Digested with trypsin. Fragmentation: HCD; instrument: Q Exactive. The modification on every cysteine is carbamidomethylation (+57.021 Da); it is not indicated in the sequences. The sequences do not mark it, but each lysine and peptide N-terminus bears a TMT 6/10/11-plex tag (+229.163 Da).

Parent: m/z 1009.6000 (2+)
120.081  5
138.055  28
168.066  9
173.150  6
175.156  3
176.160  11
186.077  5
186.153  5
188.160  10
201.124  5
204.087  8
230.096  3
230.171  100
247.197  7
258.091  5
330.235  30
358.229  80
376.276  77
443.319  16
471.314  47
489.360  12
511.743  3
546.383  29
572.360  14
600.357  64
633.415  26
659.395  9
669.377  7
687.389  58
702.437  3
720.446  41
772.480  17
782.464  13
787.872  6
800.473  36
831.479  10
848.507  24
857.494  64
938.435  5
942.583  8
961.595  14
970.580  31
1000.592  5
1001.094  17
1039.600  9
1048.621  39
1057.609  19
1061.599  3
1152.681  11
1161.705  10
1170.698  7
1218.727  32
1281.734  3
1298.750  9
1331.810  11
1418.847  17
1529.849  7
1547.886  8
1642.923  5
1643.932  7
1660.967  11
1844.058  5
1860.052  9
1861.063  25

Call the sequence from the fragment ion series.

Converting the precursor at m/z 1009.6000 (2+) to neutral mass gives 2017.185 Da.

y ladder, read from the C-terminal end, beginning with water plus a proton (19.018):
y1 376.276: +357.258 = K(+229.16)
y2 489.360: +113.084 = L/I
y3 546.383: +57.023 = G
y4 633.415: +87.032 = S
y5 720.446: +87.031 = S
y6 848.507: +128.061 = Q
y7 961.595: +113.088 = L/I
y8 1048.621: +87.026 = S
y9 1161.705: +113.084 = L/I
y10 1218.727: +57.022 = G
y11 1331.810: +113.083 = L/I
y12 1418.847: +87.037 = S
y13 1547.886: +129.039 = E
y14 1660.967: +113.081 = L/I
The whole peptide (MH+) lies 357.23 above the last y ion, matching Q with the terminal +229.16

Reading the b ions from the N-terminus, with a proton (1.007) as the start:
b1 358.229: +357.222 = Q with the terminal +229.16
b2 471.314: +113.085 = L/I
b3 600.357: +129.043 = E
b4 687.389: +87.032 = S
b5 800.473: +113.084 = L/I
b6 857.494: +57.021 = G
b7 970.580: +113.086 = L/I
b8 1057.609: +87.029 = S
b9 1170.698: +113.089 = L/I
b10 1298.750: +128.052 = Q
b(n) 1529.849: +231.099 = a gap, not read here
b(n) 1642.923: +113.074 = L/I
Subtract the last b ion from the whole peptide (MH+, less water): 357.26 = K(+229.16)

Result: QLESLGISLQSSGIK, 2017.183 Da (calculated). The masses do not tell L from I, so that choice is not read from the ladders.

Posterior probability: 99%
What each peak is: {"internal SL": 201.124, "cleaved tag": 230.171, "a1": 330.235, "b1": 358.229, "y1": 376.276, "a2": 443.319, "b2": 471.314, "y2": 489.360, "y3": 546.383, "a3": 572.360, "b3": 600.357, "y4": 633.415, "a4": 659.395, "b4-H2O": 669.377, "b4": 687.389, "y5-H2O": 702.437, "y5": 720.446, "a5": 772.480, "b5-H2O": 782.464, "b5": 800.473, "y6-NH3": 831.479, "y6": 848.507, "b6": 857.494, "a7": 942.583, "y7": 961.595, "b7": 970.580, "precursor-H2O 2+": 1000.592, "precursor-NH3 2+": 1001.094, "b8-H2O": 1039.600, "y8": 1048.621, "b8": 1057.609, "b9-H2O": 1152.681, "y9": 1161.705, "b9": 1170.698, "y10": 1218.727, "b10-NH3": 1281.734, "b10": 1298.750, "y11": 1331.810, "y12": 1418.847, "b13": 1529.849, "y13": 1547.886, "b14": 1642.923, "y14-NH3": 1643.932, "y14": 1660.967}